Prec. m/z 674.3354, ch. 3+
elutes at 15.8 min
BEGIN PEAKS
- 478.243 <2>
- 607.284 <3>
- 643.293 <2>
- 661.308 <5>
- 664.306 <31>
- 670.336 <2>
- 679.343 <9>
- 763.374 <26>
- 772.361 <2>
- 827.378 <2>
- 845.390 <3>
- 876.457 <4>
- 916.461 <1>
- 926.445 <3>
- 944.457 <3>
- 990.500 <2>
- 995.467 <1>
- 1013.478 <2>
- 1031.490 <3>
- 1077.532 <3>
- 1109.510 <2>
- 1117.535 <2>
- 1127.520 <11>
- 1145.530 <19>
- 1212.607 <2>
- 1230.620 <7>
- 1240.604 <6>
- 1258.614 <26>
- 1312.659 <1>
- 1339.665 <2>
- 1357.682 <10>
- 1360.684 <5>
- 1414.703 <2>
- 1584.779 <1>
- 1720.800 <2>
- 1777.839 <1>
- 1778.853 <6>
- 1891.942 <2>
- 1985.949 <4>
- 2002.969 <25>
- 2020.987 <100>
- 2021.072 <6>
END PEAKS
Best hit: EIGHSHPSVSNIVGEMTAR, very strong, 99%
PTMs: none
Formula: C84H137N27O29S
From protein: Transcriptional regulator, MarR family with acetyltransferase activity (Amuc_0834, B2UQD2)
Protein positions: 63-81
Protein's organism: Akkermansia muciniphila
Observed mass: 2019.984 Da
Peak assignments:
y4: 478.243
y5: 607.284
y6: 664.306
y7: 763.374
y8: 876.457
y9: 990.500
y10: 1077.532
y13: 1360.684
y15: 1584.779
y17: 1778.853
y18: 1891.942
b6: 661.308
b8: 845.390
b9: 944.457
b10: 1031.490
b11: 1145.530
b12: 1258.614
b13: 1357.682
b13^2: 679.343
b14: 1414.703
b6-H2O: 643.293
b8-H2O: 827.378
b9-H2O: 926.445
b10-H2O: 1013.478
b11-H2O: 1127.520
b12-H2O: 1240.604
b13-H2O: 1339.665
b13-H2O^2: 670.336
a9: 916.461
a11: 1117.535
a12: 1230.620
precursor: 2020.987

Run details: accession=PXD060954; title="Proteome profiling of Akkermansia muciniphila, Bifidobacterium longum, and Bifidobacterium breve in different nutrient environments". Species of origin: Akkermansia muciniphila ATCC BAA-835. Sample details: strain: ATCC BAA-835; treatment: monoculture; medium: BHI base medium; material: cell pellet; time: 24 h. Enzyme: trypsin. Mass spectrometer: timsTOF Pro.